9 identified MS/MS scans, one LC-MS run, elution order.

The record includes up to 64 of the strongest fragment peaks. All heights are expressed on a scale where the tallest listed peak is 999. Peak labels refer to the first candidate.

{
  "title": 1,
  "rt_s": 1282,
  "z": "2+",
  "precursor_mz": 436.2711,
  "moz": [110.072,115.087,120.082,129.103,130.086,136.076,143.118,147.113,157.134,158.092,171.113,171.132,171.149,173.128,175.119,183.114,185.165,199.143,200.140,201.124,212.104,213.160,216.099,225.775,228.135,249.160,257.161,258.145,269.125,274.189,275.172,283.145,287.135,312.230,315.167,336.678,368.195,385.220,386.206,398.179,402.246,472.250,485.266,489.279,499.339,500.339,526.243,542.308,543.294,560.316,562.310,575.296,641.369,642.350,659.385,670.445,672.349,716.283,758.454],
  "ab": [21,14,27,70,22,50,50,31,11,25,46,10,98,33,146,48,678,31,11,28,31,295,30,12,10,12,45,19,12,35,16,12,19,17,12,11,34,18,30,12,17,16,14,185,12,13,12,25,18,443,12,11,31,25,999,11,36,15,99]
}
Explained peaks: [(175.119, "y1"), (274.189, "y2"), (402.246, "y3"), (489.279, "y4"), (560.316, "y5"), (659.385, "y6"), (758.454, "y7"), (213.160, "b2"), (312.230, "b3"), (158.092, "y1-NH3"), (257.161, "y2-NH3"), (385.220, "y3-NH3"), (472.250, "y4-NH3"), (542.308, "y5-H2O"), (543.294, "y5-NH3"), (641.369, "y6-H2O"), (185.165, "a2"), (143.118, "int(VA-CO)"), (171.113, "int(VA)"), (171.149, "int(VV-CO)"), (199.143, "int(VV)"), (200.140, "int(QV-CO)"), (216.099, "int(SQ)"), (228.135, "int(QV)"), (258.145, "int(VAS)"), (269.125, "int(ASQ-H2O)"), (287.135, "int(ASQ)"), (315.167, "int(SQV)"), (386.206, "int(VASQ)")]
Rank 1: LVVASQVR, 0.99

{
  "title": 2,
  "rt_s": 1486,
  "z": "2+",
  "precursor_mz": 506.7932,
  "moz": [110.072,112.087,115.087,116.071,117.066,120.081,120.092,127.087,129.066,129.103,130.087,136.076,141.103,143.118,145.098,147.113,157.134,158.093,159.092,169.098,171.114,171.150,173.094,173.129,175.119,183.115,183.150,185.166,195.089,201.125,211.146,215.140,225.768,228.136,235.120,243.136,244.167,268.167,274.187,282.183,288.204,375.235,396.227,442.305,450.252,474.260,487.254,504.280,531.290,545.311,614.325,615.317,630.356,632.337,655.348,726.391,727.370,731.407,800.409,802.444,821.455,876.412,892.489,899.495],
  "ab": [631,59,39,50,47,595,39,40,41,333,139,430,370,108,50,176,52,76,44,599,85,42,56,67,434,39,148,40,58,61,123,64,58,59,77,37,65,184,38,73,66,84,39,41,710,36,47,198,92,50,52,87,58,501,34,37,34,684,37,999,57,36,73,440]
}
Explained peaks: [(175.119, "y1"), (274.187, "y2"), (375.235, "y3"), (504.280, "y4"), (632.337, "y5"), (731.407, "y6"), (802.444, "y7"), (899.495, "y8"), (450.252, "y8++"), (211.146, "b2"), (282.183, "b3"), (158.093, "y1-NH3"), (487.254, "y4-NH3"), (614.325, "y5-H2O"), (615.317, "y5-NH3"), (183.150, "a2"), (141.103, "int(PA-CO)"), (143.118, "int(AV-CO)"), (169.098, "int(PA)"), (171.114, "int(AV)"), (173.129, "int(TV-CO)"), (183.115, "int(TV-H2O)"), (201.125, "int(TV)"), (228.136, "int(VQ)"), (268.167, "int(PAV)"), (396.227, "int(PAVQ)"), (112.087, "R-NH3 immonium")]
Rank 1: IPAVQETVR, 0.99

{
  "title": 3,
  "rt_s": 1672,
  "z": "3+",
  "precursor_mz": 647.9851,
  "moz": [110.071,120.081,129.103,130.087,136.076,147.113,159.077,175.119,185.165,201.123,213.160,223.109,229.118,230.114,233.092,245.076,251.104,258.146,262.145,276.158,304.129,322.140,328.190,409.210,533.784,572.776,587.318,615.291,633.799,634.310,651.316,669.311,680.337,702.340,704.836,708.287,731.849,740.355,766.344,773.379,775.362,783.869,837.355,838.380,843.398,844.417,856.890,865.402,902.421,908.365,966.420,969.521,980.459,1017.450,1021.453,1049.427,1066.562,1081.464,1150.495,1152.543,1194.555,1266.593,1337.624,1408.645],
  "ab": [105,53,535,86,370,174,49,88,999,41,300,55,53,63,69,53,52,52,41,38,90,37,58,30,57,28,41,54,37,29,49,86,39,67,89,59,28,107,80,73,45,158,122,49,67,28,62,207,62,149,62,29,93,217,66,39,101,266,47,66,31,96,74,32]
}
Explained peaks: [(147.113, "y1"), (409.210, "y3"), (680.337, "y5"), (843.398, "y6"), (980.459, "y7"), (1152.543, "y9"), (1266.593, "y10"), (633.799, "y10++"), (1337.624, "y11"), (669.311, "y11++"), (704.836, "y12++"), (740.355, "y13++"), (783.869, "y14++"), (865.402, "y15++"), (213.160, "b2"), (129.103, "y1-H2O"), (130.087, "y1-NH3"), (775.362, "y14-NH3++"), (856.890, "y15-NH3++"), (587.318, "b6-H2O"), (773.379, "b8-NH3"), (844.417, "b9-NH3"), (185.165, "a2"), (159.077, "int(SA)"), (223.109, "int(YS-CO)"), (230.114, "int(SAA)"), (233.092, "int(YS-H2O)"), (251.104, "int(YS)"), (304.129, "int(YSA-H2O)"), (322.140, "int(YSA)"), (110.071, "H immonium"), (120.081, "F immonium"), (136.076, "Y immonium")]
Rank 1: LVYSAAANATHYRDFDK, 0.99

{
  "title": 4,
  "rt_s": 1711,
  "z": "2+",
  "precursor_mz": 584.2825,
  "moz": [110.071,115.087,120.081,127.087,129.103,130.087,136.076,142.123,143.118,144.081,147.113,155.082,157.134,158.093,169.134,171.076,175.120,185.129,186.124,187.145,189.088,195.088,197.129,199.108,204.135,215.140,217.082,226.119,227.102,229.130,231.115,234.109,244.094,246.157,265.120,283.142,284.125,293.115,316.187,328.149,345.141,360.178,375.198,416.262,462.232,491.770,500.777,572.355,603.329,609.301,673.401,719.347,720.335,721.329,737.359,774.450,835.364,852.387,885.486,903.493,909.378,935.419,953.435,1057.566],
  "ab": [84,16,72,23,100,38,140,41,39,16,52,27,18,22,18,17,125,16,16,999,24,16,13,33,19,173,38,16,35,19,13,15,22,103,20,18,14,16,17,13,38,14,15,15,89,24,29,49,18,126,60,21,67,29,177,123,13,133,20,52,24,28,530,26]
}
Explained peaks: [(175.120, "y1"), (246.157, "y2"), (375.198, "y3"), (462.232, "y4"), (609.301, "y5"), (737.359, "y6"), (852.387, "y7"), (953.435, "y8"), (215.140, "b2"), (316.187, "b3"), (158.093, "y1-NH3"), (229.130, "y2-NH3"), (719.347, "y6-H2O"), (720.335, "y6-NH3"), (360.178, "y6-H2O++"), (835.364, "y7-NH3"), (935.419, "y8-H2O"), (197.129, "b2-H2O"), (187.145, "a2"), (189.088, "int(TD-CO)"), (217.082, "int(TD)"), (244.094, "int(DQ)"), (345.141, "int(TDQ)"), (120.081, "F immonium")]
Rank 1: TITDQFSEAR, 0.99

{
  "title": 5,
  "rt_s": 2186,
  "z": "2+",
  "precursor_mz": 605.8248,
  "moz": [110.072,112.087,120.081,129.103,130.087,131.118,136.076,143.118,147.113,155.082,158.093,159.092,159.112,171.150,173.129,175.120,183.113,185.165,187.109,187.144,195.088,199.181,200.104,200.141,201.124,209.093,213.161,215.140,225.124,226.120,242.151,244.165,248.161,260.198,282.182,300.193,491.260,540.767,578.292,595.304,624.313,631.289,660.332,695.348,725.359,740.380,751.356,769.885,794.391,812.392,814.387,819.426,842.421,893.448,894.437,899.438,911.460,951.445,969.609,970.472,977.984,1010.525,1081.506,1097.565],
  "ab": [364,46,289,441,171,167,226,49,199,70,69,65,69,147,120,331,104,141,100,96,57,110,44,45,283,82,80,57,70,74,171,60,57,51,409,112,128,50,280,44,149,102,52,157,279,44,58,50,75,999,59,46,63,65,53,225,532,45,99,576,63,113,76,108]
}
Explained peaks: [(175.120, "y1"), (491.260, "y5"), (578.292, "y6"), (725.359, "y7"), (812.392, "y8"), (911.460, "y9"), (1010.525, "y10"), (1097.565, "y11"), (201.124, "b2"), (300.193, "b3"), (158.093, "y1-NH3"), (794.391, "y8-H2O"), (893.448, "y9-H2O"), (894.437, "y9-NH3"), (540.767, "y11-NH3++"), (183.113, "b2-H2O"), (282.182, "b3-H2O"), (173.129, "a2"), (159.112, "int(SV-CO)"), (187.109, "int(SV)"), (112.087, "R-NH3 immonium"), (120.081, "F immonium")]
Rank 1: LSVVSFSGSATR, 0.99

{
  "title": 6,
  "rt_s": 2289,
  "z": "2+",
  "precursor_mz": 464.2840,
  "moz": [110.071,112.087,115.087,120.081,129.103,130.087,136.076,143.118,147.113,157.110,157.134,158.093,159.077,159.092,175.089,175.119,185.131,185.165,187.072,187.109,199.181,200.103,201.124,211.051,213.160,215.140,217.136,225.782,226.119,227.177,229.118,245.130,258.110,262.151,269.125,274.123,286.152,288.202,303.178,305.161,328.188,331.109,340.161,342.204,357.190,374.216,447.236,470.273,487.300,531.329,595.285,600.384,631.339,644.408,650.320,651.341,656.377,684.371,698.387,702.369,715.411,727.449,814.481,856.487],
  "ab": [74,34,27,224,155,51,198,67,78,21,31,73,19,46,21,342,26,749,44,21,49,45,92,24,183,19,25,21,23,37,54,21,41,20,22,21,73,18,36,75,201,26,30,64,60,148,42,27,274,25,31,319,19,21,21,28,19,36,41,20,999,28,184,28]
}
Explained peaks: [(175.119, "y1"), (303.178, "y2"), (374.216, "y3"), (487.300, "y4"), (600.384, "y5"), (715.411, "y6"), (814.481, "y7"), (213.160, "b2"), (328.188, "b3"), (157.110, "y1-H2O"), (158.093, "y1-NH3"), (286.152, "y2-NH3"), (357.190, "y3-NH3"), (470.273, "y4-NH3"), (698.387, "y6-NH3"), (185.165, "a2"), (199.181, "int(IL-CO)"), (200.103, "int(AQ)"), (201.124, "int(DI-CO)"), (227.177, "int(IL)"), (229.118, "int(DI)"), (342.204, "int(DIL)"), (112.087, "R-NH3 immonium")]
Rank 1: LVDILAQR, 0.99

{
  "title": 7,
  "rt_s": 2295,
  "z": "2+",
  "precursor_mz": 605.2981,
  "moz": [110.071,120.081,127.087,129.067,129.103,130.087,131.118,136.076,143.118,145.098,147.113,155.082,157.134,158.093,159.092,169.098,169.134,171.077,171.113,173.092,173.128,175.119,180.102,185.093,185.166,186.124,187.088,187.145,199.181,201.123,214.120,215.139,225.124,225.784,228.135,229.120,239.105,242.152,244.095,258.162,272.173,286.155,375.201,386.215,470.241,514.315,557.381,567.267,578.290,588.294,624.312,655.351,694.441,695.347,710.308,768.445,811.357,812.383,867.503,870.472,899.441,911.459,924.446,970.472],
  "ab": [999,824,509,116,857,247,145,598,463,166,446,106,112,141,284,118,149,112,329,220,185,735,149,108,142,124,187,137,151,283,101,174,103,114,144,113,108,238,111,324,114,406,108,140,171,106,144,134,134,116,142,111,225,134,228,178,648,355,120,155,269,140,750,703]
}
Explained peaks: [(175.119, "y1"), (375.201, "y3"), (710.308, "y6"), (811.357, "y7"), (924.446, "y8"), (286.155, "b2"), (158.093, "y1-NH3"), (258.162, "a2"), (136.076, "Y immonium"), (159.092, "W immonium")]
Rank 1: VWLTGYDEAR, 0.99

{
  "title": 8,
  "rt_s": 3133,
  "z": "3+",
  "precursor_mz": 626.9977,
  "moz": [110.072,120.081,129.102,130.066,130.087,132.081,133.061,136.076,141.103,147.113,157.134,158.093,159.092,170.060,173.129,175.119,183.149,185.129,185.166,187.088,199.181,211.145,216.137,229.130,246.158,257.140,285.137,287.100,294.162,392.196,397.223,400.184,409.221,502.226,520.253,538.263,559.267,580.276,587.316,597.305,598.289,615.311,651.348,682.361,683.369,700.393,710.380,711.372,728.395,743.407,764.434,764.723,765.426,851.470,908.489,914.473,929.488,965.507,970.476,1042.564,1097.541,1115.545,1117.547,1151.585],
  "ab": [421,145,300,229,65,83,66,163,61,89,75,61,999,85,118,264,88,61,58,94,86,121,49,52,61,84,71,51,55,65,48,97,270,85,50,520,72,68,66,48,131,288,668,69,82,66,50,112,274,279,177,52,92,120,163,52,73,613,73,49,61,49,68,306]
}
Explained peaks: [(175.119, "y1"), (246.158, "y2"), (409.221, "y3"), (538.263, "y4"), (651.348, "y5"), (764.434, "y6"), (851.470, "y7"), (908.489, "y8"), (965.507, "y9"), (1151.585, "y10"), (216.137, "b2"), (502.226, "b5"), (615.311, "b6"), (728.395, "b7"), (914.473, "b8"), (1115.545, "b11"), (158.093, "y1-NH3"), (229.130, "y2-NH3"), (392.196, "y3-NH3"), (520.253, "y4-H2O"), (597.305, "b6-H2O"), (598.289, "b6-NH3"), (710.380, "b7-H2O"), (711.372, "b7-NH3"), (1097.541, "b11-H2O"), (587.316, "a6"), (287.100, "int(GDN)"), (400.184, "int(GDNL)"), (136.076, "Y immonium"), (159.092, "W immonium")]
Rank 1: SKGDNLLWGGSLIEYAR, 0.98

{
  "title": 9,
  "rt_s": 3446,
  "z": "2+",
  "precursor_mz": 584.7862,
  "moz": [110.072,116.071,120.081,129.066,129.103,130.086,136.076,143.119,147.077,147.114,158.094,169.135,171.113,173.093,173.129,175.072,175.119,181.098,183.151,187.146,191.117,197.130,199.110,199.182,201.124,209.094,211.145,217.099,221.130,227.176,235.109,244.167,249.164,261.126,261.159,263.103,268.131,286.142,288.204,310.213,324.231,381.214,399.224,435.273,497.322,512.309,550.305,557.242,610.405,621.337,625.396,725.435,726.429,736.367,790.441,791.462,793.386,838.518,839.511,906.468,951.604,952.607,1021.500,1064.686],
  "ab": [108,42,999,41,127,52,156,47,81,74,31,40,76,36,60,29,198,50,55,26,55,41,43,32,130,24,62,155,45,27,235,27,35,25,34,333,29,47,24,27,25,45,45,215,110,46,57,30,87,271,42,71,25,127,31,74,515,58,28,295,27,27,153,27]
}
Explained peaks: [(175.119, "y1"), (288.204, "y2"), (435.273, "y3"), (550.305, "y4"), (621.337, "y5"), (736.367, "y6"), (793.386, "y7"), (906.468, "y8"), (1021.500, "y9"), (263.103, "b2"), (158.094, "y1-NH3"), (235.109, "a2"), (143.119, "int(LG-CO)"), (171.113, "int(LG)"), (261.159, "int(FL)"), (286.142, "int(DLG)"), (120.081, "F immonium")]
Rank 1: FDLGDADFLR, 0.99

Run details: The sample is from Triticum aestivum. Conditions of this sample: material: protoplasts; genotype: transient expression of TaSGT1-GFP; treatment: bait TaSGT1-GFP; time: 16 h after transfection; extract: immunoprecipitation eluate. Protease: trypsin. MS2 fragmentation method: HCD.